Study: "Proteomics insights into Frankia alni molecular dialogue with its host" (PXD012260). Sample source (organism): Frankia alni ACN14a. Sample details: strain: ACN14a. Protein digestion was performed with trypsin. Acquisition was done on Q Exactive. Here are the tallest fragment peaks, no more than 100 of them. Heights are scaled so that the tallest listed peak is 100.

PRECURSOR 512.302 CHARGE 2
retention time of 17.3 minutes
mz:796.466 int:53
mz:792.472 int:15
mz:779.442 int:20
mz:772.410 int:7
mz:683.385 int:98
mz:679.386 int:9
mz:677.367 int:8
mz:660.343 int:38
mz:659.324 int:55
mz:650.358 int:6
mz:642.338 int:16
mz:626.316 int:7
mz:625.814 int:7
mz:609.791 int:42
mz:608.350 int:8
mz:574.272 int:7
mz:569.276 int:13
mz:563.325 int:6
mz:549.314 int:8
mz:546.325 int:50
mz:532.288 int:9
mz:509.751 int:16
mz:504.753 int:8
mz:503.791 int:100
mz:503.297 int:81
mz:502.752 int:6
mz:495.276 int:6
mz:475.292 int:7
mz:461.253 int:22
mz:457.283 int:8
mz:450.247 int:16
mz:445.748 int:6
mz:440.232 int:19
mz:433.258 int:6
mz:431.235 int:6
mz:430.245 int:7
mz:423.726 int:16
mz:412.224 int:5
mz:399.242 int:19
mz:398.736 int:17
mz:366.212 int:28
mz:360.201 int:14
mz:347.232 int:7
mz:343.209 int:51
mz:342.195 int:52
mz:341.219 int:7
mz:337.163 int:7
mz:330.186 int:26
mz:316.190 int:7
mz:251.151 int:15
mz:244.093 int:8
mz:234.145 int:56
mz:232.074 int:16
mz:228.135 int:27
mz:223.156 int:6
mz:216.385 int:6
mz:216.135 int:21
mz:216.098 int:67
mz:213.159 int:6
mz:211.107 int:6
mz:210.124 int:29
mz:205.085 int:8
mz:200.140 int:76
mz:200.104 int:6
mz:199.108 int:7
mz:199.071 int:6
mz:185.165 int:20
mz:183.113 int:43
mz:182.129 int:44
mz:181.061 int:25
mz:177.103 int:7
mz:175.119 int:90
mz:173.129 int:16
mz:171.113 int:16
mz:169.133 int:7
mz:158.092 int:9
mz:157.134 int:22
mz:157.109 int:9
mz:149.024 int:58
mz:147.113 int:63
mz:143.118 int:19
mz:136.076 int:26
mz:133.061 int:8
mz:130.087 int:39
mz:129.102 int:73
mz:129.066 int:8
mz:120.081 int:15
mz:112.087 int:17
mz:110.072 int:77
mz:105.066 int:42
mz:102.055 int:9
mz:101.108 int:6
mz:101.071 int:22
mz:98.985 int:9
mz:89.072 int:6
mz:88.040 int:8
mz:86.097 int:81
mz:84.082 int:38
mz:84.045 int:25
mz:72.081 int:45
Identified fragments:
72.081: imm(V)
84.045: imm(Q-NH3)
84.082: imm(K-NH3)
86.097: imm(L/I)
101.071: a1
101.108: imm(K)
110.072: imm(H)
129.102: y1-H2O
130.087: y1-NH3
147.113: y1
185.165: internal VL-CO
200.104: internal AQ
200.140: a2
210.124: b2-H2O
211.107: b2-NH3
213.159: internal VL
216.135: y2-H2O
223.156: internal LH-CO
228.135: b2
234.145: y2
251.151: internal LH
330.186: b6-H2O 2+
337.163: internal HAQ
341.219: b3
342.195: y6 2+
347.232: y3
398.736: y7 2+
430.245: b8-H2O 2+
450.247: internal LHAQ
457.283: y4-H2O
461.253: b4-NH3
475.292: y4
503.297: p-H2O 2+
503.791: p-NH3 2+
532.288: b5-NH3
546.325: y5
549.314: b5
660.343: b6-NH3
677.367: b6
683.385: y6
779.442: y7-NH3
796.466: y7
Interpretation: QVLHAQLSK 99%
Molecular formula: C45H78N14O13
Explained intensity: 57%
Backbone bonds with an ion: 7 of 8
Protein: ATP-dependent helicase (FRAAL3782, Q0RJ87)
Protein positions: 563-571